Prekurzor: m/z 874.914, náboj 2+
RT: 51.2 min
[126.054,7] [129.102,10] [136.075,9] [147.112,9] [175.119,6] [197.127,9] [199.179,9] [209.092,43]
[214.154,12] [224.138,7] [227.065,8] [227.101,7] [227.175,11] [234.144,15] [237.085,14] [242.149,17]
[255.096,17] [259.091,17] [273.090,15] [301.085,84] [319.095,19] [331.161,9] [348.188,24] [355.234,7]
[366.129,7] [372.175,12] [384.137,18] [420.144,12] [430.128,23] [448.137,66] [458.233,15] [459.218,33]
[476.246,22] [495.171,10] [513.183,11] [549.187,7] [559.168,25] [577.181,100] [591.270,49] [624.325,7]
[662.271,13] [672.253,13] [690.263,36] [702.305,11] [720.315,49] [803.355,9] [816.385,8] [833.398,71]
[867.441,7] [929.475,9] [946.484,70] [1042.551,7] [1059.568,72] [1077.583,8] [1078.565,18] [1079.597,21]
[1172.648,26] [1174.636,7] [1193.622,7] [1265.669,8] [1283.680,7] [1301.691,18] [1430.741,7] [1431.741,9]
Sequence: [Acetyl]-M[Oxidation]EEEILLLEDQNSK, possible, 50%
Measured neutral mass: 1747.813 Da
Assignments:
y1 147.112
y2 234.144
y3 348.188
y4 476.246
y5 591.270
y6 720.315
y7 833.398
y8 946.484
y9 1059.568
y10 1172.648
y11 1301.691
y12 1430.741
b2 319.095
b3 448.137
b4 577.181
b5 690.263
b6 803.355
y1-H2O 129.102
y3-NH3 331.161
y4-H2O 458.233
y4-NH3 459.218
y6-H2O 702.305
y11-H2O 1283.680
b2-CH4SO 255.096
b2-H2O 301.085
b3-CH4SO 384.137
b3-H2O 430.128
b4-CH4SO 513.183
b4-H2O 559.168
b5-H2O 672.253
a3 420.144
a4 549.187
a5 662.271
int(IL-CO) 199.179
int(IL) 227.175
int(EE) 259.091
int(EEI) 372.175
y12 iso1 1431.741

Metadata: Protein digestion was performed with trypsin. Spectra were acquired by HCD fragmentation; the instrument was Orbitrap Fusion Lumos.